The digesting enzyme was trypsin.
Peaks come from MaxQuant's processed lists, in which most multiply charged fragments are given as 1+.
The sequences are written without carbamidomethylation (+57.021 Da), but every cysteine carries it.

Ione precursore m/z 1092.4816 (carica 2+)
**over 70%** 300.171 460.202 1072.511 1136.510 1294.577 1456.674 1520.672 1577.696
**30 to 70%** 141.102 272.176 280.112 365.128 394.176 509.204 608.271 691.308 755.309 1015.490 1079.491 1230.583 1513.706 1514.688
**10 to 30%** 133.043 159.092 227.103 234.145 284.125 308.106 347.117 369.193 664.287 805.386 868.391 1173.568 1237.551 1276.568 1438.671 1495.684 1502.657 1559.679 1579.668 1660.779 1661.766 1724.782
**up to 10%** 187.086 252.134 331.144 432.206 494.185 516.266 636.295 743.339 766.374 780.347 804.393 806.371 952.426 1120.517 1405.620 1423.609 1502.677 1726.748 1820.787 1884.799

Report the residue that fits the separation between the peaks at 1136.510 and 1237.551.
Difference 101.041, in line with threonine (T) (residue mass 101.048).

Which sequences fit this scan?
IWCFGPEGTGPNIM[+15.9949]VDCSK
Match probability: 99%

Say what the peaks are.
{"133.043": "immonium C(cam)", "159.092": "immonium W", "227.103": "int PE", "234.145": "y(2)", "272.176": "a(2)", "280.112": "int CF-CO", "284.125": "int GPE", "300.171": "b(2)", "308.106": "int CF", "347.117": "int WC", "365.128": "int CFG", "394.176": "y(3)", "432.206": "a(3)", "460.202": "b(3)", "494.185": "int WCF", "509.204": "y(4)", "608.271": "y(5)", "636.295": "a(5)", "664.287": "b(5)", "691.308": "y(6)-CH4SO", "743.339": "b(6)-H2O", "755.309": "y(6)", "780.347": "y(15)-H2O^2", "804.393": "y(7)-CH4SO", "868.391": "y(7)", "1015.490": "y(9)-CH4SO", "1072.511": "y(10)-CH4SO", "1079.491": "y(9)", "1136.510": "y(10)", "1230.583": "y(12)-CH4SO", "1237.551": "y(11)", "1276.568": "y(12)-H2O", "1294.577": "y(12)", "1405.620": "y(13)-H2O", "1423.609": "y(13)", "1456.674": "y(14)-CH4SO", "1502.657": "y(14)-H2O", "1513.706": "y(15)-CH4SO", "1520.672": "y(14)", "1559.679": "b(14)-NH3", "1577.696": "y(15)", "1820.787": "y(17)-CH4SO", "1884.799": "y(17)"}

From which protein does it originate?
Translation elongation factor 2-like (LOC113505410, A0A7E5WSW3, Trichoplusia ni), residues 635 to 653 (other genes whose proteins hold it: 1).